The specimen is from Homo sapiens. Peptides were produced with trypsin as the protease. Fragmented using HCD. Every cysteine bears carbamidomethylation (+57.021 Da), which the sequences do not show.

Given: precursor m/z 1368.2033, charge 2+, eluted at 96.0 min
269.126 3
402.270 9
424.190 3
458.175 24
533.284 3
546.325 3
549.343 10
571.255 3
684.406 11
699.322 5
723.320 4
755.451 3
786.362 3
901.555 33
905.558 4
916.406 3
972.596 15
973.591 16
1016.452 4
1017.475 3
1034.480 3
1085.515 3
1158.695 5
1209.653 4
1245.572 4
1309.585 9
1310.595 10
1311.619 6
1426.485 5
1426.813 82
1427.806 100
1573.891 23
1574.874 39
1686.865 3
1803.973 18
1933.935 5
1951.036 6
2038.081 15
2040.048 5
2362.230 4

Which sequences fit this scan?
FYM(+15.99)IQSFTQFPGNSVAPAALFLAAK
Est. probability: 0.99
Not ruled out: none in contention

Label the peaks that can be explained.
ion	m/z
y15 13C	1427.806
y15	1426.813
y9	901.555
b3	458.175
y16	1573.891
y10 13C	973.591
y10	972.596
y5	549.343
b10 13C	1310.595
y4	402.270
b10	1309.585
y12	1158.695
b5	699.322
b8-H2O	1016.452
b7-NH3	916.406
b6	786.362
PGN internal	269.126
b8	1034.480
YM(+15.99)I internal	424.190
b4	571.255

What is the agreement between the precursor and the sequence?
The calculated m/z equals 1368.1987; accordingly, the error equals +3.3 ppm.